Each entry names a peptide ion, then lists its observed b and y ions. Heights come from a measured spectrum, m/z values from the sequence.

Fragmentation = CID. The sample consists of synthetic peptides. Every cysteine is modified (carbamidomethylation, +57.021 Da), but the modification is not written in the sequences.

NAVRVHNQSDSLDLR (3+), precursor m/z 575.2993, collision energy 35
175.119 1 y(1)
186.087 1 b(2)
202.119 1 y(3)^2
221.132 1 b(4)^2
285.156 1 b(3)
288.203 40 y(2)
302.177 1 y(5)^2
339.196 2 b(6)^2
359.690 1 y(6)^2
396.217 4 b(7)^2
403.206 2 y(7)^2
403.230 2 y(3)
441.257 2 b(4)
460.246 10 b(8)^2
467.235 1 y(8)^2
503.762 3 b(9)^2
516.314 1 y(4)
524.257 3 y(9)^2
540.325 8 b(5)
561.276 14 b(10)^2
592.786 2 y(10)^2
603.346 5 y(5)
604.792 3 b(11)^2
642.321 1 y(11)^2
661.334 2 b(12)^2
677.384 9 b(6)
718.847 100 b(13)^2
720.371 19 y(12)^2
769.905 12 y(13)^2
775.390 2 b(14)^2
791.427 2 b(7)
805.405 11 y(7)
805.424 11 y(14)^2
919.486 1 b(8)
933.464 2 y(8)
1006.518 1 b(9)
1047.506 1 y(9)
1121.545 1 b(10)
1283.634 1 y(11)
1436.688 1 b(13)

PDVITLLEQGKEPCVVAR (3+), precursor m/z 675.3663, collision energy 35
213.087 11 b(2)
246.156 1 y(2)
312.155 17 b(3)
345.224 3 y(3)
351.192 9 y(6)^2
415.713 1 y(7)^2
425.239 10 b(4)
444.293 3 y(4)
479.761 2 y(8)^2
508.271 12 y(9)^2
526.287 4 b(5)
572.301 8 y(10)^2
597.840 2 b(11)^2
604.324 4 y(5)
636.822 21 y(11)^2
639.371 11 b(6)
662.361 18 b(12)^2
693.364 28 y(12)^2
701.376 29 y(6)
710.888 1 b(13)^2
749.906 28 y(13)^2
752.455 6 b(7)
790.903 2 b(14)^2
800.430 100 y(14)^2
830.419 9 y(7)
856.972 72 y(15)^2
881.498 7 b(8)
889.971 1 b(16)^2
906.506 68 y(16)^2
958.514 1 y(8)
964.019 31 y(17)^2
1009.556 2 b(9)
1015.535 2 y(9)
1066.578 2 b(10)
1143.594 1 y(10)
1194.673 2 b(11)
1272.636 1 y(11)
1323.715 4 b(12)
1385.721 1 y(12)
1498.805 1 y(13)

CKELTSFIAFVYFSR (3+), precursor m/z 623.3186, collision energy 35
175.119 1 y(1)
205.113 1 y(3)^2
262.151 13 y(2)
266.133 3 b(4)^2
289.133 5 b(2)
336.179 4 y(5)^2
360.173 4 b(6)^2
409.219 55 y(3)
418.175 3 b(3)
433.707 8 b(7)^2
445.232 4 y(7)^2
490.250 47 b(8)^2
501.774 15 y(8)^2
525.768 79 b(9)^2
531.260 14 b(4)
572.283 100 y(4)
575.308 12 y(9)^2
599.302 58 b(10)^2
632.307 5 b(5)
648.836 83 b(11)^2
669.348 5 y(11)^2
671.351 40 y(5)
719.339 7 b(6)
730.368 57 b(12)^2
790.411 6 y(13)^2
803.902 17 b(13)^2
818.420 64 y(6)
847.418 31 b(14)^2
854.459 2 y(14)^2
866.408 13 b(7)
889.457 32 y(7)
979.492 7 b(8)
1002.541 8 y(8)
1050.529 10 b(9)
1149.609 2 y(9)
1197.597 1 b(10)
1296.666 1 b(11)

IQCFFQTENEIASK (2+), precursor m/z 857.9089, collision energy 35
242.150 2 b(2)
305.182 25 y(3)
402.181 26 b(3)
418.266 16 y(4)
446.225 1 y(8)^2
510.254 1 y(9)^2
547.309 12 y(5)
549.249 19 b(4)
657.322 1 y(11)^2
661.352 40 y(6)
696.317 31 b(5)
737.338 81 y(12)^2
790.394 39 y(7)
801.367 27 y(13)^2
824.376 33 b(6)
891.442 95 y(8)
925.424 8 b(7)
1019.500 73 y(9)
1054.466 16 b(8)
1166.569 93 y(10)
1168.509 20 b(9)
1297.552 20 b(10)
1313.637 45 y(11)
1410.636 36 b(11)
1473.668 100 y(12)
1481.673 19 b(12)
1568.705 7 b(13)

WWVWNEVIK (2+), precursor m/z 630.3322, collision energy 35
260.197 3 y(2)
359.265 4 y(3)
373.166 39 b(2)
394.719 1 y(6)^2
444.253 1 y(7)^2
472.234 16 b(3)
488.308 4 y(4)
537.293 1 y(8)^2
602.351 12 y(5)
658.314 2 b(4)
772.357 1 b(5)
788.430 53 y(6)
887.499 100 y(7)
901.399 1 b(6)
1000.468 2 b(7)
1073.578 5 y(8)
1113.552 9 b(8)

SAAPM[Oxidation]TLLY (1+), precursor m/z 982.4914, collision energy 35
295.165 1 y(2)
327.166 1 b(4)
408.249 1 y(3)
474.202 3 b(5)
509.297 1 y(4)
575.249 3 b(6)
656.332 8 y(5)
688.333 50 b(7)
753.385 100 y(6)
801.417 93 b(8)
824.422 25 y(7)
895.459 1 y(8)

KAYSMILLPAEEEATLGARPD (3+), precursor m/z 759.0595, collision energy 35
231.098 6 y(2)
258.132 1 y(5)^2
347.683 1 b(6)^2
365.198 1 y(7)^2
387.199 4 y(3)
404.225 1 b(7)^2
450.235 1 b(4)
458.236 3 y(4)
460.767 1 b(8)^2
465.238 1 y(9)^2
509.294 1 b(9)^2
515.257 11 y(5)
544.812 1 b(10)^2
581.275 1 b(5)
594.281 1 y(11)^2
609.334 1 b(11)^2
628.341 2 y(6)
673.855 1 b(12)^2
694.359 2 b(6)
729.389 2 y(7)
734.868 1 y(14)^2
738.376 2 b(13)^2
773.895 1 b(14)^2
791.410 1 y(15)^2
800.426 1 y(8)
807.443 2 b(7)
824.419 4 b(15)^2
880.961 7 b(16)^2
909.471 4 b(17)^2
913.472 1 y(17)^2
920.527 4 b(8)
929.469 1 y(9)
944.990 9 b(18)^2
1017.580 1 b(9)
1023.040 100 b(19)^2
1058.511 1 y(10)
1071.567 1 b(20)^2
1074.038 1 y(20)^2
1088.617 1 b(10)
1187.554 1 y(11)
1217.660 1 b(11)
1258.591 1 y(12)
1346.702 1 b(12)
1355.644 1 y(13)
1546.782 1 b(14)

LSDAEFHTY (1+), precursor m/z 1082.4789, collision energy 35
316.150 1 b(3)
387.187 1 b(4)
420.188 21 y(3)
516.230 2 b(5)
567.256 13 y(4)
663.298 5 b(6)
696.299 5 y(5)
767.336 19 y(6)
800.357 90 b(7)
882.363 8 y(7)
901.405 100 b(8)
969.395 3 y(8)

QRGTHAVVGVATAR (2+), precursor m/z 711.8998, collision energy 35
246.156 5 y(2)
285.167 21 b(2)
337.203 1 y(7)^2
342.188 8 b(3)
347.204 5 y(3)
375.704 4 b(7)^2
418.241 15 y(4)
422.256 4 y(9)^2
425.238 2 b(8)^2
443.236 8 b(4)
453.749 27 b(9)^2
503.283 11 b(10)^2
517.309 13 y(5)
538.802 20 b(11)^2
541.309 5 y(11)^2
569.820 23 y(12)^2
574.331 53 y(6)
580.295 22 b(5)
589.325 5 b(12)^2
624.844 13 b(13)^2
647.871 29 y(13)^2
651.332 16 b(6)
673.399 85 y(7)
750.401 21 b(7)
772.468 40 y(8)
843.505 48 y(9)
849.469 16 b(8)
906.490 6 b(9)
980.564 39 y(10)
1005.559 24 b(10)
1076.596 10 b(11)
1081.611 20 y(11)
1138.633 100 y(12)
1177.644 10 b(12)
1248.681 41 b(13)
1294.734 4 y(13)

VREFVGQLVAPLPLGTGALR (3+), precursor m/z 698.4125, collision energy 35
256.177 1 b(2)
288.203 1 y(2)
359.240 1 y(3)
385.219 1 b(3)
392.737 23 y(8)^2
408.722 1 b(7)^2
416.262 3 y(4)
449.279 1 y(9)^2
465.264 20 b(8)^2
497.806 55 y(10)^2
514.798 25 b(9)^2
517.309 1 y(5)
532.288 2 b(4)
533.324 27 y(11)^2
550.317 46 b(10)^2
574.331 9 y(6)
582.859 4 y(12)^2
598.843 9 b(11)^2
631.356 8 b(5)
639.401 3 y(13)^2
655.385 44 b(12)^2
687.415 3 y(7)
688.378 1 b(6)
703.430 1 y(14)^2
731.941 1 y(15)^2
760.453 5 b(14)^2
781.475 1 y(16)^2
784.468 51 y(8)
788.964 1 b(15)^2
816.436 6 b(7)
839.488 3 b(16)^2
867.999 1 b(17)^2
897.552 3 y(9)
903.517 1 b(18)^2
919.530 1 y(18)^2
929.520 10 b(8)
960.059 1 b(19)^2
994.604 100 y(10)
997.581 2 y(19)^2
1028.589 17 b(9)
1065.641 25 y(11)
1099.626 28 b(10)
1164.710 2 y(12)
1277.794 1 y(13)
1309.763 4 b(12)